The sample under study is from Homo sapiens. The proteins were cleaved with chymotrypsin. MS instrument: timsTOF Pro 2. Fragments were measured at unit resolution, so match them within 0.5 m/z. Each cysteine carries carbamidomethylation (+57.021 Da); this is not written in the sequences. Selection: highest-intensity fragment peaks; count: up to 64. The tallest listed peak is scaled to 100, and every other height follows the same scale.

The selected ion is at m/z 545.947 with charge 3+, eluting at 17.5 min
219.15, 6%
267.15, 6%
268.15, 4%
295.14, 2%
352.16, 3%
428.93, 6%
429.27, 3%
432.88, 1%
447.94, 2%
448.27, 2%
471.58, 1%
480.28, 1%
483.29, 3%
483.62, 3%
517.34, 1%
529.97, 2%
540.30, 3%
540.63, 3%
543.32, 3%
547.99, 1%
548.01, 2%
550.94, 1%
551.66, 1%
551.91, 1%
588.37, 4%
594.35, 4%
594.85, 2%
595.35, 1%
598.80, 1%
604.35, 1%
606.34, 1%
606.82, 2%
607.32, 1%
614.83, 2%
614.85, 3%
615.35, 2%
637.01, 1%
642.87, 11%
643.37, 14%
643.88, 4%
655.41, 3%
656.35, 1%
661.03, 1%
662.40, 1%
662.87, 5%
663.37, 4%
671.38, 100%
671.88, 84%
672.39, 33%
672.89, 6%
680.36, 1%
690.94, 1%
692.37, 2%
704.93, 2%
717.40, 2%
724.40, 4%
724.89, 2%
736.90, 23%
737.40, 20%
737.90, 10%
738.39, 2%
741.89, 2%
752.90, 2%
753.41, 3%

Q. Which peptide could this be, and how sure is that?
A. YMGPVSRQEAQTRL
Estimated probability: 0.99

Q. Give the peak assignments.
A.
ion	m/z
a2	267.15
b3	352.16
y5	588.37
y10++	594.35
y11++	642.87
y12++	671.38
y6	717.40
y13++	736.90
b13++	752.90

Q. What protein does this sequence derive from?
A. Crk-like protein (CRKL, P46109), residues 15 to 28.

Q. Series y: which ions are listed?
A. y5, y6, y10, y11, y12 and y13.

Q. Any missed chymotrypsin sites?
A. Yes; the enzyme missed 1, after Y1.